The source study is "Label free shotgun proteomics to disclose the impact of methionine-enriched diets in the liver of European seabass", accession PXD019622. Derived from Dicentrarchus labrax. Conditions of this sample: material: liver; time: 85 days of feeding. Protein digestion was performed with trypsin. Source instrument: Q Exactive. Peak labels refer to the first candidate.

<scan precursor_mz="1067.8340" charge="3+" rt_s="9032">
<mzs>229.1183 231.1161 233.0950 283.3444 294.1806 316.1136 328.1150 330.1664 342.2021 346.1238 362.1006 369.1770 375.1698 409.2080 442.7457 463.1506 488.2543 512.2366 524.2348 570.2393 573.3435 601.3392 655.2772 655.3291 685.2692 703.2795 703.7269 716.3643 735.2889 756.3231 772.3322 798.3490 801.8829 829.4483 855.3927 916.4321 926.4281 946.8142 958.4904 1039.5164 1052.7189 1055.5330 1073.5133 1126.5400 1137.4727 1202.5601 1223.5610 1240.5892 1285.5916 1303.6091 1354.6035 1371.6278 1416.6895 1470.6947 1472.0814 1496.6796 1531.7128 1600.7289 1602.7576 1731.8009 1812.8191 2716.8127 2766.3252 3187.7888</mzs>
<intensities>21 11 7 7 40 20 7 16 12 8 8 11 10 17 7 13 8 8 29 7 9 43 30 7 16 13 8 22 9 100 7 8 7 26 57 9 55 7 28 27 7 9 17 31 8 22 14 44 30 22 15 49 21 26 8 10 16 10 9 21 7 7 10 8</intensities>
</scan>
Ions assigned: [(294.1806, "y2 +FK"), (409.2080, "y3 +D"), (524.2348, "y4 +D"), (655.2772, "y5 +M"), (756.3231, "y6 +T"), (855.3927, "y7 +V"), (926.4281, "y8 +A"), (1039.5164, "y9 +L"), (1126.5400, "y10 +S"), (1240.5892, "y11 +N"), (1371.6278, "y12 +M"), (1470.6947, "y13 +V"), (375.1698, "b3 +KMD"), (488.2543, "b4 +L"), (601.3392, "b5 +I"), (716.3643, "b6 +D"), (829.4483, "b7 +L"), (958.4904, "b8 +E"), (1073.5133, "b9 +D"), (1202.5601, "b10 +E"), (1303.6091, "b11 +T"), (1416.6895, "b12 +I"), (1531.7128, "b13 +D"), (1602.7576, "b14 +A"), (801.8829, "b14^2"), (1731.8009, "b15 +E"), (1223.5610, "y11-17"), (1354.6035, "y12-17"), (1285.5916, "b11-18"), (573.3435, "a5"), (229.1183, "internal-DL"), (231.1161, "internal-VM"), (233.0950, "internal-TM"), (316.1136, "internal-DAE"), (328.1150, "internal-DET-18"), (330.1664, "internal-TID"), (342.2021, "internal-DLI"), (346.1238, "internal-DET"), (362.1006, "internal-MDD"), (463.1506, "internal-TMDD")]
Top hit: KMDLIDLEDETIDAEVMNSLAVTMDDFK (confidence 99%)
PTMs: none | Monoisotopic mass: 3200.4815 Da | Precursor error: -0.4 ppm | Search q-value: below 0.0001 | Neutral mass: 3200.480 Da | Residues the ladder does not order: K1-D3, F27-K28